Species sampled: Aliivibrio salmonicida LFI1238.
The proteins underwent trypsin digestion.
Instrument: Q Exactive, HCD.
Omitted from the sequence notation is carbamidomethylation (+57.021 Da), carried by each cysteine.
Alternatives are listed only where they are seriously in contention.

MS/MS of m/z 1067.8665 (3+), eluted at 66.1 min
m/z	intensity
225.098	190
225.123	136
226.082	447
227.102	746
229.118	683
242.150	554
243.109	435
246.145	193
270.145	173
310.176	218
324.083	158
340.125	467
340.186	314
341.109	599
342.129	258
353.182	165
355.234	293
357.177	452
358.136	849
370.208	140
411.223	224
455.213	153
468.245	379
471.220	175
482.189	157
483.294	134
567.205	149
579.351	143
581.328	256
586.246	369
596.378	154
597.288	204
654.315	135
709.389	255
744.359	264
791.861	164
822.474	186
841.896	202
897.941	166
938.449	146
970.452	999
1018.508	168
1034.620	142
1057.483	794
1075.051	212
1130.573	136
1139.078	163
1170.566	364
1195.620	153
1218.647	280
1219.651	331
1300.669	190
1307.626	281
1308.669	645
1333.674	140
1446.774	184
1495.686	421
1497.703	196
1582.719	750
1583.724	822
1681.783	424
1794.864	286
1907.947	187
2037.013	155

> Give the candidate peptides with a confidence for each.
#1 DIQNDPELQLQLLVSGMHLSPEFGETYK 0.99

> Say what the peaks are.
970.452 y8, 358.136 int. QND, 1583.724 y14 M+1, 1057.483 y9, 1582.719 y14, 227.102 int. PE, 229.118 b2, 1308.669 y23 2+, 242.150 int. IQ, 357.177 b3, 243.109 int. QN, 1681.783 y15, 1495.686 y13, 468.245 int. PELQ, 586.246 b5, 1170.566 y10, 340.186 int. PEL, 355.234 int. LQL, 1794.864 y16, 1307.626 y11, 744.359 y6, 342.129 int. DPE, 581.328 int. PELQL, 709.389 int. PELQLQ, 411.223 y3, 310.176 y2, 1075.051 y19 2+, 597.288 y5, 1907.947 y17, 471.220 b4, 1018.508 y18 2+, 897.941 y16 2+, 791.861 y14 2+, 1139.078 y20 2+, 455.213 int. DPEL, 1195.620 y21 2+, 370.208 int. QLQ, 1130.573 y20-NH3 2+, 654.315 y11 2+, 483.294 int. LQLQ

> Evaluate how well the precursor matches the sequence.
From the calculated m/z, 1067.8639, an error of +2.4 ppm follows.

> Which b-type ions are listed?
b2, b3, b4 and b5.